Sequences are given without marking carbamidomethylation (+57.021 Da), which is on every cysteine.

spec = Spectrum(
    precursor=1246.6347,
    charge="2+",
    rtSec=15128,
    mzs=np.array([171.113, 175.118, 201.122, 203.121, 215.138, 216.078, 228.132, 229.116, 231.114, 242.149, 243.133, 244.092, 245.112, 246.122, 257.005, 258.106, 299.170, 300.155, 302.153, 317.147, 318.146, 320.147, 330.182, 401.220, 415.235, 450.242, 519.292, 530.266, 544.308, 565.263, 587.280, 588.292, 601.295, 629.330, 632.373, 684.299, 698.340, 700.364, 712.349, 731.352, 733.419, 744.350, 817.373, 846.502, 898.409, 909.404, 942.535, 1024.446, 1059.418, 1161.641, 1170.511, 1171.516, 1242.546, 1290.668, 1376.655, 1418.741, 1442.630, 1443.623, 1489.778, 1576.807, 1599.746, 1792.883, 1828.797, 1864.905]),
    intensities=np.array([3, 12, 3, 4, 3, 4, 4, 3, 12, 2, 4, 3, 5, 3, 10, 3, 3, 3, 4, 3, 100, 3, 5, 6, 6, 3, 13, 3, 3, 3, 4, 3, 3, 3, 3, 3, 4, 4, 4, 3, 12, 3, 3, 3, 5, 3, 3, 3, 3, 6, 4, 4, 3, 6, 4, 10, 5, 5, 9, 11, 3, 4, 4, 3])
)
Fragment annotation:
ion	m/z
a2	203.121
b2	231.114
internal-ALD	300.155
internal-MVA	302.153
b3	330.182
b4	401.220
y3-NH3	415.235
y4	519.292
b6	629.330
y5	632.373
b7	700.364
y6	733.419
y7	846.502
y10	1161.641
y12	1418.741
y13	1489.778
y14	1576.807
y16	1792.883
ID: VMVALDASESAQESLDLTLSWVK
Est. probability: 99%
Mods: none; Formula: C109H178N26O38S; Calculated mass: 2491.2516 Da; Intensity explained: 31%; Cleavages seen: 13 of 22; Precursor neutral mass: 2491.255 Da; Residues whose order the peaks leave open: V1-M2, L5-D6, S8-E9, Q12-E13, S14-D16, S20-K23

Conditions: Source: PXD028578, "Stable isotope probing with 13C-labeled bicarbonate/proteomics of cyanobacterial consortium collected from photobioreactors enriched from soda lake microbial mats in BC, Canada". Sample source (organism): Phormidium sp. OSCR. Sample details: material: cell pellet; treatment: 13C-bicarbonate (2% 13C); setting: stirred photobioreactor, 16:8 h light:dark. Enzymatic digestion was performed using trypsin. Spectra from Q Exactive, fragmentation method HCD.